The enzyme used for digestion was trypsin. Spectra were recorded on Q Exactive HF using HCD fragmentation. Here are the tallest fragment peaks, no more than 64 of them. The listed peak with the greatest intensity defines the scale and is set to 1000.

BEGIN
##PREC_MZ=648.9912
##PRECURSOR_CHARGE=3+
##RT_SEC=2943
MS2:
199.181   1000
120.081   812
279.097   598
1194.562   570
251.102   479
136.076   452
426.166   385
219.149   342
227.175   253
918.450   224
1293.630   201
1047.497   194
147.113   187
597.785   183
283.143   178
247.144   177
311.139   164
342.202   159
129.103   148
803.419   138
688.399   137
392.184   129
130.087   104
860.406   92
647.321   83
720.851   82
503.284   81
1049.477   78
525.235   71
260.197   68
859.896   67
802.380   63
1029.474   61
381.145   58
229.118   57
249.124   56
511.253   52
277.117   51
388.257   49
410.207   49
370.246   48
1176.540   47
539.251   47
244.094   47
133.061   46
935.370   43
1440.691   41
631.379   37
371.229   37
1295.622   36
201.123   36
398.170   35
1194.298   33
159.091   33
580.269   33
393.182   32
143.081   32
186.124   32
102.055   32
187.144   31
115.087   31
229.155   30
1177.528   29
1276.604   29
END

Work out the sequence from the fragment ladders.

Converting the precursor at m/z 648.9912 (3+) to neutral mass gives 1943.952 Da.

The y series goes from the C-terminus, and its starting value is water plus a proton (19.018):
y1 147.113: +128.095 = K
y2 260.197: +113.084 = L/I
y3 388.257: +128.060 = Q
y4 503.284: +115.027 = D
y5 631.379: +128.095 = K
y6 688.399: +57.020 = G
y7 803.419: +115.020 = D
y8 918.450: +115.031 = D
y9 1047.497: +129.047 = E
y10 1194.562: +147.065 = F
y11 1293.630: +99.068 = V
y12 1440.691: +147.061 = F
What remains between the final y ion and the whole peptide (MH+)? 504.27 = a stretch that the mass alone does not identify

The b series goes from the N-terminus, and its starting value is a proton (1.007):
b2 227.175: +226.168 = a gap consistent with L/I + L/I
b3 342.202: +115.027 = D

The complement of y 1440.691 lies 163.07 from b 342.202: Y

These singly charged ions give only part of the sequence: [226.168 Da]DYFVFEDDGKDQLK. Any L could be I.

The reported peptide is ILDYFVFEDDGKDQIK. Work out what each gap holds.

226.168: IL, 226.168 by calculation
Total: 1943.952 Da calculated, 1943.952 Da from the precursor.

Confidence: 99%
Labelled peaks: 102.055 = E immonium | 120.081 = F immonium | 129.103 = y1-H2O | 130.087 = y1-NH3 | 136.076 = Y immonium | 147.113 = y1 | 186.124 = int GK | 199.181 = a2 | 201.123 = int LD-CO | 219.149 = int FV-CO | 227.175 = b2 | 229.118 = int LD | 244.094 = int DQ | 247.144 = int FV | 249.124 = int FE-CO | 251.102 = int DY-CO | 260.197 = y2 | 277.117 = int FE | 279.097 = int DY | 283.143 = int YF-CO | 311.139 = int YF | 342.202 = b3 | 370.246 = y3-H2O | 371.229 = y3-NH3 | 388.257 = y3 | 392.184 = int LDY | 410.207 = int YFV | 426.166 = int DYF | 503.284 = y4 | 525.235 = int DYFV | 539.251 = int LDYF | 597.785 = y10^2 | 631.379 = y5 | 647.321 = y11^2 | 688.399 = y6 | 720.851 = y12^2 | 802.380 = y13^2 | 803.419 = y7 | 859.896 = y14^2 | 918.450 = y8 | 1029.474 = y9-H2O | 1047.497 = y9 | 1176.540 = y10-H2O | 1177.528 = y10-NH3 | 1194.562 = y10 | 1276.604 = y11-NH3 | 1293.630 = y11 | 1440.691 = y12